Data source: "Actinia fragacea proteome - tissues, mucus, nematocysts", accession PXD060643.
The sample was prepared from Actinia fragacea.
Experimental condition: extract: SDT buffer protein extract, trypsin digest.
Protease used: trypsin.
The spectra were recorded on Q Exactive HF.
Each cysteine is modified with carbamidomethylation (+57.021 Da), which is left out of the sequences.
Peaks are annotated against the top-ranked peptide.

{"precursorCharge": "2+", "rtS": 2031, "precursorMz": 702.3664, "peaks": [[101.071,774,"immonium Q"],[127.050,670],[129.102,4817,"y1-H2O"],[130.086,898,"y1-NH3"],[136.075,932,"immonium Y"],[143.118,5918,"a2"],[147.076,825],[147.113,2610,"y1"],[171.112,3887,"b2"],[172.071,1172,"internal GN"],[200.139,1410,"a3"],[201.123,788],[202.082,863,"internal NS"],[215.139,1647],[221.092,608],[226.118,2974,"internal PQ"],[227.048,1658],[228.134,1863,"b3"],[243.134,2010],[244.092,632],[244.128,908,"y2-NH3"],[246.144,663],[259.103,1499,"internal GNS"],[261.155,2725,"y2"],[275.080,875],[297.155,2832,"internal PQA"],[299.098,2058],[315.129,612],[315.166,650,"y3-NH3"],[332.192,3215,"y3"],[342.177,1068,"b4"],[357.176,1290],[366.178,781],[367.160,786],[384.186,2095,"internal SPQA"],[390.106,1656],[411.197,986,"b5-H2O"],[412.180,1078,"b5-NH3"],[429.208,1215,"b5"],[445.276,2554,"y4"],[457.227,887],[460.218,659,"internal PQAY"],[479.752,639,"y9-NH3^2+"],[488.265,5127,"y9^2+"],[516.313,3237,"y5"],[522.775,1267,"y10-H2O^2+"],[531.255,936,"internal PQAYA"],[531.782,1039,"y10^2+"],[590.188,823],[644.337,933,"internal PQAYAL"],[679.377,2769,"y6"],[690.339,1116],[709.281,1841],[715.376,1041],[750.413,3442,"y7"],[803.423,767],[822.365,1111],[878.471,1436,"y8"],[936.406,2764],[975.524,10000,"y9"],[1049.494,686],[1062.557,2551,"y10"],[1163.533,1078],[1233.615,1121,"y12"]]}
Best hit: GLGNSPQAYALANK
Estimated confidence: 0.99
Alternative assignments: none found
Mods: none
Mass error: -1.6 ppm
Intensity explained: 74%
Bond coverage: 12 of 13
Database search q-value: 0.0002
Measured neutral mass: 1402.718 Da
Order not fixed by the main ion series: G1-L2